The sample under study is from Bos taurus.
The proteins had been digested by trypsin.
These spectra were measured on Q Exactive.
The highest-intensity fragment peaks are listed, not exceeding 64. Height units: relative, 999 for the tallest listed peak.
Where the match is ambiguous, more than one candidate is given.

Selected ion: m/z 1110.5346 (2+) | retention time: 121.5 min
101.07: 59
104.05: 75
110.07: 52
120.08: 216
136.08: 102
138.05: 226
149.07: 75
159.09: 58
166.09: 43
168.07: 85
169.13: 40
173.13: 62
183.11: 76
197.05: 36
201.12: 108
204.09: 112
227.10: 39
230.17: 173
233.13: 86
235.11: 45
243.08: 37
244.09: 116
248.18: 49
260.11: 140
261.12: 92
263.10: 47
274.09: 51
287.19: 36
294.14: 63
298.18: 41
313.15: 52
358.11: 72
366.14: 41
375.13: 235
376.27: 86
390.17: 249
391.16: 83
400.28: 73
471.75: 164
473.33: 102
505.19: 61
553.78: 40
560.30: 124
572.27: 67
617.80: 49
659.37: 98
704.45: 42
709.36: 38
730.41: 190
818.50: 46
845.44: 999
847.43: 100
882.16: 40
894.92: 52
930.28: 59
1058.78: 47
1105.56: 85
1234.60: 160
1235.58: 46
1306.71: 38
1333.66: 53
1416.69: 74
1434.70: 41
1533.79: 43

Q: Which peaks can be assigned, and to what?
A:
  166.09 y1
  313.15 y2
  287.19 b1
  400.28 b2
  560.30 b3
  659.37 b4
  730.41 b5
  845.44 b6
  1105.56 b8
  1234.60 b9
  1333.66 b10
  1434.70 b11
  1533.79 b12
  1416.69 b11-H2O
  375.13 internal MQD
  390.17 internal PYE
  391.16 internal QDF
  505.19 internal DPYE
  101.07 Imm-Q
  104.05 Imm-M
  120.08 Imm-F
  136.08 Imm-Y
  230.17 cleaved tag

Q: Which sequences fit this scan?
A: [+229.1629]-GIC[+57.0215]VADPYEVTVMQDFF [very strong]

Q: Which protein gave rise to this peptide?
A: Complement C3 (C3, Q2UVX4), residues 813 to 829.